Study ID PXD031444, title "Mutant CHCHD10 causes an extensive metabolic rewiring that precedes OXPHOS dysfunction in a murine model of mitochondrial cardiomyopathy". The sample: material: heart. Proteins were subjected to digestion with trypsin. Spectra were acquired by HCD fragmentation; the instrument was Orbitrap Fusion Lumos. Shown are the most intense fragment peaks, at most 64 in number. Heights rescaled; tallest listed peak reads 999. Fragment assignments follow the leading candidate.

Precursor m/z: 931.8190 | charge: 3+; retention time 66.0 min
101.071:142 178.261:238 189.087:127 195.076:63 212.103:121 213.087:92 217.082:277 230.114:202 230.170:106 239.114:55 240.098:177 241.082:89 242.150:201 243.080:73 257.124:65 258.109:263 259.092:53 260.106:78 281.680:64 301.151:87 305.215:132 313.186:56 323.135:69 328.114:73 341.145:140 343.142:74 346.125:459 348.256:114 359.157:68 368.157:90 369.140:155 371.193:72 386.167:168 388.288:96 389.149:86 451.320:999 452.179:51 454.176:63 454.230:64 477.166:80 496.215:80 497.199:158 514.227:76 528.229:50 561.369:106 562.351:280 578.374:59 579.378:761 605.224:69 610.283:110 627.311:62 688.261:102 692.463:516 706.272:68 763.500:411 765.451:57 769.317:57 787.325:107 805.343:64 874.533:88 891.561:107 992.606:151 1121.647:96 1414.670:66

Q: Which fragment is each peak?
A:
- 451.320: y1 +K[TMTpro]
- 579.378: y2 +Q
- 692.463: y3 +L
- 763.500: y4 +A
- 891.561: y5 +Q
- 992.606: y6 +T
- 1121.647: y7 +E
- 217.082: b2 +SE
- 346.125: b3 +E
- 477.166: b4 +M
- 605.224: b5 +Q
- 706.272: b6 +T
- 805.343: b7 +V
- 561.369: y2-H2O
- 562.351: y2-NH3
- 281.680: y2-NH3++
- 874.533: y5-NH3
- 328.114: b3-H2O
- 688.261: b6-H2O
- 787.325: b7-H2O
- 189.087: a2
- 212.103: internal QT-H2O
- 230.114: internal QT
- 240.098: internal QE-H2O
- 241.082: internal EE-H2O
- 242.150: internal QI
- 257.124: internal QQ
- 258.109: internal QE
- 259.092: internal EE
- 260.106: internal MQ
- 301.151: internal TQA
- 313.186: internal QAL
- 341.145: internal QET-H2O
- 359.157: internal QET
- 368.157: internal QQE-H2O
- 371.193: internal EQI
- 386.167: internal QQE
- 389.149: internal EMQ
- 514.227: internal QQEQ
- 101.071: immonium Q
- 305.215: tag ion

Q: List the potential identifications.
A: SEEMQTVQQEQILQETQALQK[TMTpro] [99%]

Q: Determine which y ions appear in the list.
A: y1, y2, y3, y4, y5, y6 and y7.

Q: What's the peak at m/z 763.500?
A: The ion y4 accounts for m/z 763.500: the last 4 residues (ALQK), charge 1+.

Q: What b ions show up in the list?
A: b2, b3, b4, b5, b6 and b7.